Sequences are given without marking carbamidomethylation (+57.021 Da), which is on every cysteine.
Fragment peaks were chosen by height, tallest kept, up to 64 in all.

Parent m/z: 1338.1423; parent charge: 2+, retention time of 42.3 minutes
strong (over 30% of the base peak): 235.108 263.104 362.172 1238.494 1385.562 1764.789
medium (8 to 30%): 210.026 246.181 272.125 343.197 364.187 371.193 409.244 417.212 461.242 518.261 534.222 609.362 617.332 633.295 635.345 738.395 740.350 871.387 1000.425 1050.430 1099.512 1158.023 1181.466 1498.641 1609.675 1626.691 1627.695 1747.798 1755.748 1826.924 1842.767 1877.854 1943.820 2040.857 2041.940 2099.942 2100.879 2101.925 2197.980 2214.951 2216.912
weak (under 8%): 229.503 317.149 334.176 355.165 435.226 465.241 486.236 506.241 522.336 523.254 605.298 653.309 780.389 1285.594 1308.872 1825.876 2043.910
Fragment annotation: 506.24 -> y4 | 653.31 -> y5 +F | 740.35 -> y6 +S | 871.39 -> y7 +M | 1000.43 -> y8 +E | 1099.51 -> y9 +V | 1764.79 -> y15 | 1877.85 -> y16 +L | 235.11 -> b2 +AY | 334.18 -> b3 +V | 435.23 -> b4 +T | 635.35 -> b6 +SL | 417.21 -> b4-H2O | 617.33 -> b6-H2O | 780.39 -> b7-H2O | 364.19 -> int. YVT
Rank 1: AYVTSLYLPGYYNAVEMSFTEEK (firm, 99%)
Formula: C124H179N25O39S | Intensity explained: 26% | Bonds covered: 12 of 22 | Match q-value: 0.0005 | Precursor neutral mass: 2674.270 Da | Residues whose order the peaks leave open: A1-Y2, S5-L6, P9-A14, T20-K23

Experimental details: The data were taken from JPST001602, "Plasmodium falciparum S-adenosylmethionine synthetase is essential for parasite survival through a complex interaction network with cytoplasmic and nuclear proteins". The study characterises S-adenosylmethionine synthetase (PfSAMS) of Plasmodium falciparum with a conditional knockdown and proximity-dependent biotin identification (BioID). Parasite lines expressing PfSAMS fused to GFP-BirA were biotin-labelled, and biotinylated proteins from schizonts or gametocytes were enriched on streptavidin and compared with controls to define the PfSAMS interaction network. Conditions of this sample: organism: Plasmodium falciparum; strain: NF54; extract: streptavidin pull-down of biotinylated proteins; method: nanoLC-MS/MS Orbitrap Exploris 480 DDA positive mode. enzyme=trypsin. Peptides were fragmented with HCD.